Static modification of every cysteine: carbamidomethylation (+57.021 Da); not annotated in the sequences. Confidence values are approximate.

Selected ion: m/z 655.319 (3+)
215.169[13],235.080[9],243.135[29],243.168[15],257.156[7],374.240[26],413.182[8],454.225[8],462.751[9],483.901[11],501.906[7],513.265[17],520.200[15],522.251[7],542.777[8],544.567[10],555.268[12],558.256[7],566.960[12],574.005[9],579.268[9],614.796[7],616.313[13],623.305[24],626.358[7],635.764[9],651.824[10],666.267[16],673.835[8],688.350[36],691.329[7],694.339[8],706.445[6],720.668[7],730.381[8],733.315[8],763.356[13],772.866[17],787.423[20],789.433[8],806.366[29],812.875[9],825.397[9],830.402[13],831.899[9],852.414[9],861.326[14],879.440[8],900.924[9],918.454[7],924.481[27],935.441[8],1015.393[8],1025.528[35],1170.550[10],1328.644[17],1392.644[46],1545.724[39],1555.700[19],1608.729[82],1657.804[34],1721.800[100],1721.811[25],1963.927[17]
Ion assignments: y15 = 1608.729; y13 = 1392.644; y7 = 688.350; y10 = 1025.528; y16-CH4SO = 1657.804; b2 = 243.135; y9 = 924.481; y4 = 374.240; y16 = 1721.811; y12++ = 623.305; y8 = 787.423; prec = 1963.927; y13-CH4SO = 1328.644; y10++ = 513.265; y2-NH3 = 243.168; y9++ = 462.751; y16-H2O++ = 852.414; b17-NH3++ = 900.924; y9-NH3++ = 454.225; y12-NH3++ = 614.796
Putative peptide: EILSEM(ox)GYTHVENAGGLK
Estimated confidence: 99%
Alternative assignments: none
Calculated mass: 1962.9357 Da
Intensity explained: 46%
Bonds covered: 9 of 17
Protein: Thiosulfate sulfurtransferase PspE (pspE, P23857)
Position in protein: 78-95
Observed mass: 1962.935 Da

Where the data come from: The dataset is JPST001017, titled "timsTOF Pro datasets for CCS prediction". Sample organism: Escherichia coli. Tryptic digest of E. coli proteins, SCX StageTip fractionation, LC-MS/MS on timsTOF Pro with trapped ion mobility. Protease: trypsin. Spectra from timsTOF Pro.